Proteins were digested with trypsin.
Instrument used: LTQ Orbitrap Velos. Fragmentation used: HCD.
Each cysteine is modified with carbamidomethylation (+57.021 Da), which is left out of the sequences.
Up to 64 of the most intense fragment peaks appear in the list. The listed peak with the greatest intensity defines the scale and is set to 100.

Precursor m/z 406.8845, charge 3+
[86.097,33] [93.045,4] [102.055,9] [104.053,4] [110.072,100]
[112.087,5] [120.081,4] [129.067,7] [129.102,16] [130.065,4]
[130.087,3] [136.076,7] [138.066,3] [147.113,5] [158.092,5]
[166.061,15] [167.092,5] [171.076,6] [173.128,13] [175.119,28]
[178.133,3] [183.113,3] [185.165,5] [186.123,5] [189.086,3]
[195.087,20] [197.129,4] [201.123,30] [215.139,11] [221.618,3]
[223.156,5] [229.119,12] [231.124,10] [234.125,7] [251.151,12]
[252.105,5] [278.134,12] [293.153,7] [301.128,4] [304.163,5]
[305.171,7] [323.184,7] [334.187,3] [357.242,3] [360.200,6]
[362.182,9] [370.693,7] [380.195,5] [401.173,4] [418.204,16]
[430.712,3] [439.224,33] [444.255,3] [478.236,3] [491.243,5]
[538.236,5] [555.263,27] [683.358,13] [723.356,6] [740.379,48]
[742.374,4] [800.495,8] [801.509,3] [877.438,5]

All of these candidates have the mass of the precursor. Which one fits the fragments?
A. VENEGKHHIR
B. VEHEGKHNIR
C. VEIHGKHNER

C. Number of matched b and y ions: 2 for A, 2 for B and 11 for C.

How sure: 99%
What each peak is:
110.072	imm(H)
740.379	y6
86.097	imm(L/I)
439.224	y7^2+
201.123	a2
175.119	y1
555.263	y4
195.087	internal HG
418.204	y3
683.358	y5
278.134	y4^2+
229.119	b2
251.151	internal IH
102.055	imm(E)
362.182	y6-17^2+
370.693	y6^2+
323.184	internal HGK
293.153	y7^3+
723.356	y6-17
380.195	internal EIH
186.123	internal GK
304.163	y2
223.156	internal IH-28
158.092	y1-17
112.087	imm(R-17)
167.092	internal HG-28
877.438	y7
538.236	y4-17
401.173	y3-17
430.712	y7-17^2+